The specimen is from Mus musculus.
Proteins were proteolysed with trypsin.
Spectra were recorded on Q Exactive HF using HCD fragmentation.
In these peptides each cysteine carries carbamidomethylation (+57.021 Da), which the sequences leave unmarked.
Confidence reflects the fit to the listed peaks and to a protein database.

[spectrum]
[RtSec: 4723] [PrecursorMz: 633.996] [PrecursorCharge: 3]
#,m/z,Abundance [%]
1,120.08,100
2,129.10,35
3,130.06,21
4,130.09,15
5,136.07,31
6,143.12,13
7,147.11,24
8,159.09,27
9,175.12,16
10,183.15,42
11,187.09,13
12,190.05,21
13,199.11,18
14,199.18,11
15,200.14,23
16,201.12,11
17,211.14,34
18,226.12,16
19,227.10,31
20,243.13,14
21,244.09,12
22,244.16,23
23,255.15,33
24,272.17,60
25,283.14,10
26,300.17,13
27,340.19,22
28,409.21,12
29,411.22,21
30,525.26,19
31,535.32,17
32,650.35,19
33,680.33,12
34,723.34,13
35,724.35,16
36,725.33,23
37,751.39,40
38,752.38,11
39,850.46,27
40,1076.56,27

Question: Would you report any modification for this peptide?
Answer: Yes. To report: deamidation on N12.

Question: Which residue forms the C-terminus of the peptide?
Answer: That is lysine (K).

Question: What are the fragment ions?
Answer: 147.11 y(1); 535.32 y(4); 650.35 y(5); 751.39 y(6); 850.46 y(7); 1076.56 y(9); 752.38 y(13)++; 300.17 b(2); 129.10 y(1)-H2O; 130.09 y(1)-NH3; 272.17 a(2); 183.15 int. LP-CO; 199.11 int. PE-CO; 201.12 int. VT; 211.14 int. LP; 227.10 int. PE; 243.13 int. LE; 244.09 int. N(+0.98)Q; 340.19 int. PLE; 411.22 int. PLEA; 525.26 int. PLEAN; 120.08 F immonium; 159.09 W immonium

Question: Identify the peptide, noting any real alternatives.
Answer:
1. WLPLEANPEVTN(+0.98)QFLK (98%)